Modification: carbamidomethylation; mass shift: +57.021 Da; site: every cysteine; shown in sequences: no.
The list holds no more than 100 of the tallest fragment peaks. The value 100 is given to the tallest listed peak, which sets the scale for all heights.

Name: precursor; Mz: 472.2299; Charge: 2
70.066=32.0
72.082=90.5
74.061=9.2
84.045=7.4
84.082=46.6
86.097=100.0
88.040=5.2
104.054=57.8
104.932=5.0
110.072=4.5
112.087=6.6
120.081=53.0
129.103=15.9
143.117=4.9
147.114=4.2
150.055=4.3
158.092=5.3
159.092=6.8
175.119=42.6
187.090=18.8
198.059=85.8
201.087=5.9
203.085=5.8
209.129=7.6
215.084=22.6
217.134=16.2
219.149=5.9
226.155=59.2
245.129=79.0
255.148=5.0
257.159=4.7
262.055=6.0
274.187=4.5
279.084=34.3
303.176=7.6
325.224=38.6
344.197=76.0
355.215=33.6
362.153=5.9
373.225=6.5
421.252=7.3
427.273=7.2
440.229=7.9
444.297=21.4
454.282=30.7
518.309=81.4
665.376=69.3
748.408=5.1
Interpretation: MM(ox)FPFVR
Confidence: likely, 65%
Other candidates: M(ox)MFPFVR, long shot, 35%
Same sequence; the site is what is uncertain.
Source protein: Protein-export protein SecB (secB, A1B5S4); Location: 126-132; Species: Paracoccus denitrificans; Precursor neutral mass: 942.445 Da
Fragment matches for the leading candidate: 70.066 imm. P; 72.082 imm. V; 104.054 imm. M; 112.087 imm. R-NH3; 120.081 imm. F; 158.092 y(1)-NH3; 175.119 y(1); 215.084 b(2)-CH4SO; 257.159 y(2)-NH3; 274.187 y(2); 279.084 b(2); 344.197 int. PFV; 362.153 b(3)-CH4SO; 421.252 y(3); 440.229 precursor-CH4SO^2; 518.309 y(4); 665.376 y(5)

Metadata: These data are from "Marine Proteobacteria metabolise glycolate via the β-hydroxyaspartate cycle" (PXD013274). The sample derives from Paracoccus denitrificans PD1222. Conditions of this sample: strain: PD1222; material: cells; time: mid-exponential phase; extract: SDS lysate, tryptic peptides (SP3). The peptides result from digestion with trypsin. Instrument for these spectra: Q Exactive.